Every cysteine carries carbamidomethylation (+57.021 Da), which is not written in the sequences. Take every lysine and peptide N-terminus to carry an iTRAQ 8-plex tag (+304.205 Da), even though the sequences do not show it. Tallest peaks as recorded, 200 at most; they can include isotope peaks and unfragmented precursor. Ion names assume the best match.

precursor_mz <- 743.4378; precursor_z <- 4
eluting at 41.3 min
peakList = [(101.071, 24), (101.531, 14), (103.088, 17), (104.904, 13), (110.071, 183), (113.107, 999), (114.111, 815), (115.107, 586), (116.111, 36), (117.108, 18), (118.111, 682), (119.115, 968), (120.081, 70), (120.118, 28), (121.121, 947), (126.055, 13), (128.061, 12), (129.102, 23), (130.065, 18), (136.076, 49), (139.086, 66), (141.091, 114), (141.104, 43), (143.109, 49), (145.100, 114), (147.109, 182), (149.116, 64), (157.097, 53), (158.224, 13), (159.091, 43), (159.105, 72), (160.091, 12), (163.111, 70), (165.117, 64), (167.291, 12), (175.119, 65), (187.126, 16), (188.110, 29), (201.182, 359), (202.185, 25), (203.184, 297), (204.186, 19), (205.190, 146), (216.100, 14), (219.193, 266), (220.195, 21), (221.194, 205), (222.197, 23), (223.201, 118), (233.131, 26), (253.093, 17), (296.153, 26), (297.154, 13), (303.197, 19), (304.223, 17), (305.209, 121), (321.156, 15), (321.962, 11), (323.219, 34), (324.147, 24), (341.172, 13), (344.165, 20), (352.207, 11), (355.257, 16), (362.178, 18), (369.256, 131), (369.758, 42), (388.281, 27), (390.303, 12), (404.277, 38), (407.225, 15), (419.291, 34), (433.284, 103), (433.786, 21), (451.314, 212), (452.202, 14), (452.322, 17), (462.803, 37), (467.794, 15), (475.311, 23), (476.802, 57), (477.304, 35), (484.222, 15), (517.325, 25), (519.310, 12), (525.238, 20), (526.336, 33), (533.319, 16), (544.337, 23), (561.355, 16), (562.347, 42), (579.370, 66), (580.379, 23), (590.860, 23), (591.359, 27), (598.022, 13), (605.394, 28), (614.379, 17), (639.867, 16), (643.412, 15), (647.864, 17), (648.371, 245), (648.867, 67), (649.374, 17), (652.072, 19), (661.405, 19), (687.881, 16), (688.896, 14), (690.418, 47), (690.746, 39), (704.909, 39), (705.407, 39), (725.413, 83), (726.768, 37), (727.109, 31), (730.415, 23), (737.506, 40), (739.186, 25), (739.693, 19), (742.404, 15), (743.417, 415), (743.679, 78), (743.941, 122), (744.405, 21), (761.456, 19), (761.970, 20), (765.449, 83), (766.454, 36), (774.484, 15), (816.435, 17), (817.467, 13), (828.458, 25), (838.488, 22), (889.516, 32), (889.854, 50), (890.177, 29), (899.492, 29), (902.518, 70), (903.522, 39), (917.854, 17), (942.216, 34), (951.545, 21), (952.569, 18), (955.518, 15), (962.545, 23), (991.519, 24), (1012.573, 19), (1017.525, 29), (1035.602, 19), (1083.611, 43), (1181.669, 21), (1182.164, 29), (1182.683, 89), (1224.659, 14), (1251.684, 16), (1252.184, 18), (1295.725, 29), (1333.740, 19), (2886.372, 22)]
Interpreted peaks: 451.314: y1 | 579.370: y2 | 765.449: y3 | 902.518: y4 | 1017.525: y5 | 725.413: y6++ | 838.488: y8++ | 737.506: b1 | 369.256: b1++ | 433.284: b2++ | 476.802: b3++ | 526.336: b4++ | 590.860: b5++ | 1295.725: b6 | 648.371: b6++ | 704.909: b7++ | 761.456: b8++ | 652.072: b9+++ | 690.418: b10+++ | 562.347: y2-NH3 | 951.545: y10-H2O++ | 467.794: b3-H2O++ | 517.325: b4-H2O++ | 639.867: b6-NH3++ | 1251.684: b13-H2O++ | 739.186: p-NH3++++ | 452.202: int HWQ | 101.071: immonium Q | 110.071: immonium H | 159.091: immonium W | 305.209: tag ion | 113.107: reporter | 114.111: reporter | 115.107: reporter | 116.111: reporter | 117.108: reporter | 118.111: reporter | 119.115: reporter | 120.118: reporter | 121.121: reporter | 369.758: b1++ isotope | 433.786: b2++ isotope | 452.322: y1 isotope | 477.304: b3++ isotope | 580.379: y2 isotope | 591.359: b5++ isotope | 648.867: b6++ isotope | 690.746: b10+++ isotope | 705.407: b7++ isotope | 766.454: y3 isotope | 903.522: y4 isotope | 1252.184: b13-H2O++ isotope
Best candidate: KQSVEDILKDHWQK 99%
Mods: only the fixed ones; Calculated monoisotopic mass: 2969.7373 Da; Intensity explained: 60%; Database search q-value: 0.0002; Protein: Phosphoglucomutase 1 (PGM1, A0A452F6J5); Residues: 424-437; Protein's organism: Capra hircus; Measured neutral mass: 2969.722 Da

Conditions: The sample is from Capra hircus. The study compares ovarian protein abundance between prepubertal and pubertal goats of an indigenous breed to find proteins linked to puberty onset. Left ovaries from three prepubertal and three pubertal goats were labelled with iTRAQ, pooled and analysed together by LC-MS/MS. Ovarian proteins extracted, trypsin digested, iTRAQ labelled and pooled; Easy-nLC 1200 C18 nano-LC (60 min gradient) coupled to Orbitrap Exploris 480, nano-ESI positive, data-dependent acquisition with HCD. Recorded for this sample: strain: Anhui white goat; material: ovary; itraq mix: prepubertal and pubertal ovaries. The proteins had been digested by trypsin.